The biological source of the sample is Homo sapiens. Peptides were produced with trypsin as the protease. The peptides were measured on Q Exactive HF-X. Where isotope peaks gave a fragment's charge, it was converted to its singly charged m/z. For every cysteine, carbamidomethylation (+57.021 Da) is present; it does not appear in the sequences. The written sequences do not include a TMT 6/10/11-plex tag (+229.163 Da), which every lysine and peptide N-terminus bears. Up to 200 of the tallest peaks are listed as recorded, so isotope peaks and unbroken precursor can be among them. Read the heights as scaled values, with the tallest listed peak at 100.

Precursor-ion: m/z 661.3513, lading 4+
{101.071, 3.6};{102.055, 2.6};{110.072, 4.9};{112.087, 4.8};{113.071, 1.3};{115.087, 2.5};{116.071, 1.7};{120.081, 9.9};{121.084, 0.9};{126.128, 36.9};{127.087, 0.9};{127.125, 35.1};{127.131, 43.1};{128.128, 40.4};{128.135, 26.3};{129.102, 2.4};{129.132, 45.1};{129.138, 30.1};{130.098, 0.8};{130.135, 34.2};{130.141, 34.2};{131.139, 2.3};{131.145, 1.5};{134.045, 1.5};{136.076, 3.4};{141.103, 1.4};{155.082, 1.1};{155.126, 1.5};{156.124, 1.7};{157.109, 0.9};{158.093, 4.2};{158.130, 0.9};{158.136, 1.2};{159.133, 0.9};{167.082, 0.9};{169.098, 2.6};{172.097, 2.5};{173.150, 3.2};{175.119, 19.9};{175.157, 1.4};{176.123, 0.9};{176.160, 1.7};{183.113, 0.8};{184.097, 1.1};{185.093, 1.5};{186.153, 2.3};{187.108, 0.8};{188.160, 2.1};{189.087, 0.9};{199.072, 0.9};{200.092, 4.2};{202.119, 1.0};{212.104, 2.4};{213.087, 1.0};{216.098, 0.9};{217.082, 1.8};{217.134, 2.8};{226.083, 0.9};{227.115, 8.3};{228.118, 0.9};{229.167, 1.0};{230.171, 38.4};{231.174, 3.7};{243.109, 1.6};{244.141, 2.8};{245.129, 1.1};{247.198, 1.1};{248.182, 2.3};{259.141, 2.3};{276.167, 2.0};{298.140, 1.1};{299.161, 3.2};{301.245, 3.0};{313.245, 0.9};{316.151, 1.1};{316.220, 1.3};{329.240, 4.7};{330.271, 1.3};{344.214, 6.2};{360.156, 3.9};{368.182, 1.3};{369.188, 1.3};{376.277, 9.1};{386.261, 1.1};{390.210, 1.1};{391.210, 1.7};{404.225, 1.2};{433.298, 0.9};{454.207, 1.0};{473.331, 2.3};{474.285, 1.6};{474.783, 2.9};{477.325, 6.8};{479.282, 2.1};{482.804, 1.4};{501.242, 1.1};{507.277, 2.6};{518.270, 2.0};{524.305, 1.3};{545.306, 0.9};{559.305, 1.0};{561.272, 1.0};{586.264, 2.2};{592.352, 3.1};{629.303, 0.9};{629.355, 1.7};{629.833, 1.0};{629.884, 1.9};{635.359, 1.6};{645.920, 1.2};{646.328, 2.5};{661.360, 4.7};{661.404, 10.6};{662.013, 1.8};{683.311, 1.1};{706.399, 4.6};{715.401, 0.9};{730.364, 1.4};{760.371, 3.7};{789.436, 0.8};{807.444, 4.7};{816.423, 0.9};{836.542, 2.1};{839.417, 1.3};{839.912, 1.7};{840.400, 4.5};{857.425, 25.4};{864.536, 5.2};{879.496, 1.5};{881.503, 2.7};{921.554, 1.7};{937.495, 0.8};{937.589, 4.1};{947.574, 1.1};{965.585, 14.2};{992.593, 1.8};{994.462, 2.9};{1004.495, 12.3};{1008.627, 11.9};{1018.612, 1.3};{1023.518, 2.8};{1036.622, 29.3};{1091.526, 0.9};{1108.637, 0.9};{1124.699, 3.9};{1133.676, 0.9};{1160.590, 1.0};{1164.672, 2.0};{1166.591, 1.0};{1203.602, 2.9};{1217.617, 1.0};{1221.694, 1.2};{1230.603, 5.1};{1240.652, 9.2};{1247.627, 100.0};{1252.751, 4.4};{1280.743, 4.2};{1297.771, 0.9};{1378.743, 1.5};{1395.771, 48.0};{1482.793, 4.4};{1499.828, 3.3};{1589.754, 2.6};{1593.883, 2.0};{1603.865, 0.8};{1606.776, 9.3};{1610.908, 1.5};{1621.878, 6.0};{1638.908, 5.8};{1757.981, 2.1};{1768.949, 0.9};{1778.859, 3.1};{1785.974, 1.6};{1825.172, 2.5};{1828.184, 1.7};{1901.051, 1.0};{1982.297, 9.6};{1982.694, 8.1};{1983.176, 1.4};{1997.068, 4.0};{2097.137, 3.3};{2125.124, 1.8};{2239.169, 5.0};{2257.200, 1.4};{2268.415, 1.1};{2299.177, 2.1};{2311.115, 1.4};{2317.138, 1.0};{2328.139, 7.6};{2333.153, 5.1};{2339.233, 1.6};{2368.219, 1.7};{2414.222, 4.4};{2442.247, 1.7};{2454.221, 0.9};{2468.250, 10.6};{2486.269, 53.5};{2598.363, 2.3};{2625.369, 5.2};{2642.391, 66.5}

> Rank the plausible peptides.
NYKTAPFDSRFPNQNQTR, near certain

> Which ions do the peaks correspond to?
imm. Q (101.071); imm. R-17 (112.087); imm. F (120.081); imm. F M+1 (121.084); tag reporter (126.128); tag reporter (127.125); tag reporter (127.131); tag reporter (128.128); tag reporter (128.135); tag reporter (129.132); tag reporter (129.138); tag reporter (130.135); tag reporter (130.141); tag reporter (131.139); tag reporter (131.145); imm. Y (136.076); AP-28 internal (141.103); y1-18 (157.109); y1-17 (158.093); AP internal (169.098); y1 (175.119); y1 M+1 (176.123); PN internal (212.104); PF-28 internal (217.134); intact tag (230.171); intact tag M+1 (231.174); NQ internal (243.109); SR internal (244.141); PF internal (245.129); y2-17 (259.141); y2 (276.167); a1 (316.220); b1 (344.214); PFD internal (360.156); SRF internal (391.210); y3 (404.225); PNQN internal (454.207); b4-17^2 (474.783); a2 (479.282); y4-17 (501.242); b2 (507.277); y4 (518.270); y5-17 (629.303); y5 (646.328); PNQNQT internal (683.311); y6 (760.371); a3 (836.542); y14^2 (839.417); y14^2 M+1 (839.912); y7-17 (840.400); y7 (857.425); b3 (864.536); a4 (937.589); b4-18 (947.574); b4 (965.585); y8 (1004.495); a5 (1008.627); b5-18 (1018.612); b5 (1036.622); b6 (1133.676); y9 (1160.590); y10-17 (1230.603); y10 (1247.627); a7 (1252.751); b7 (1280.743); b8-17 (1378.743); b8 (1395.771); b9 (1482.793); y13-17 (1589.754); y13 (1606.776); a10 (1610.908); b10-17 (1621.878); b10 (1638.908); a11 (1757.981); b11-17 (1768.949); y15 (1778.859); b11 (1785.974); b13 (1997.068); a14 (2097.137); b14 (2125.124); b15 (2239.169); y17 (2299.177); precursor (2642.391)

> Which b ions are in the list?
b1, b2, b3, b4, b5, b6, b7, b8, b9, b10, b11, b13, b14 and b15.

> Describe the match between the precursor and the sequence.
A theoretical m/z of 661.3514 puts the error at -0.2 ppm.

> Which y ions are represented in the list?
y1, y2, y3, y4, y5, y6, y7, y8, y9, y10, y13, y14, y15 and y17.